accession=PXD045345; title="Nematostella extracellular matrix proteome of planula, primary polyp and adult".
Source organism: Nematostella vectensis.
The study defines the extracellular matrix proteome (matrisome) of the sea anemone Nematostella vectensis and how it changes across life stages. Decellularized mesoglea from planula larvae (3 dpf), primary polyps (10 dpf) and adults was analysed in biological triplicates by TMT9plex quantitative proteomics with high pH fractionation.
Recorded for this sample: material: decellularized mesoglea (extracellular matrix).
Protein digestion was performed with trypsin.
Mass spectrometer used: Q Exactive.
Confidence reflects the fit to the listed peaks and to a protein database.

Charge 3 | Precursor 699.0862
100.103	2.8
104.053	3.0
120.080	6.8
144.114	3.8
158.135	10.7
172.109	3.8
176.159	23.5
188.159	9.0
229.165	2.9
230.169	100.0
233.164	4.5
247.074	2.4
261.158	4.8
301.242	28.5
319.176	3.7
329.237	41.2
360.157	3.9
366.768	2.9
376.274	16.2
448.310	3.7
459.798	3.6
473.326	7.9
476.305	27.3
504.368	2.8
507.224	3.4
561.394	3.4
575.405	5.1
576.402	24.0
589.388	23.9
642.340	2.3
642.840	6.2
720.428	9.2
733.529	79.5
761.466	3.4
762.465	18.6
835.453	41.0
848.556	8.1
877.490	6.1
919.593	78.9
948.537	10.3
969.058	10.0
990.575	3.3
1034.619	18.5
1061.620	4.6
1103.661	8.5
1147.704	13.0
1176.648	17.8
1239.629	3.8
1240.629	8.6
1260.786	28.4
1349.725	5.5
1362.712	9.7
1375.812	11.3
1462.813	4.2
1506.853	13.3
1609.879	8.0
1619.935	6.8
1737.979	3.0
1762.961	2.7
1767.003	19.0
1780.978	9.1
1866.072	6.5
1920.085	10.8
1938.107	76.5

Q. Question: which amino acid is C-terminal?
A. Lysine, written K.

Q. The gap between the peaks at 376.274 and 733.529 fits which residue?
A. It works out to 357.255, which fits lysine (K) with a TMT 6/10/11-plex tag (residue mass 357.258).

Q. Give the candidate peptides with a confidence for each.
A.
1) [TMT6plex]-VFLMDLLDADK[TMT6plex]K[TMT6plex] (prob. 99%)

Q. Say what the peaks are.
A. 104.053 imm M | 120.080 imm F | 230.169 intact tag | 233.164 FL-CO internal | 247.074 MD internal | 261.158 FL internal | 301.242 a1 | 329.237 b1 | 360.157 LMD internal | 376.274 y1 | 448.310 a2 | 476.305 b2 | 507.224 FLMD internal | 561.394 a3 | 589.388 b3 | 720.428 b4 | 733.529 y2 | 835.453 b5 | 848.556 y3 | 919.593 y4 | 948.537 b6 | 1034.619 y5 | 1061.620 b7 | 1147.704 y6 | 1176.648 b8 | 1260.786 y7 | 1362.712 b10 | 1375.812 y8 | 1506.853 y9 | 1619.935 y10 | 1767.003 y11

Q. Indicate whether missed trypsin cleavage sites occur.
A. 1 missed: after K11.

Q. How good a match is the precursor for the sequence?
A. The calculated m/z equals 699.0862; accordingly, the error equals 0.0 ppm.

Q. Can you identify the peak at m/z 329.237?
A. The signal at m/z 329.237 is annotated b1: the first residue (V), charge 1+.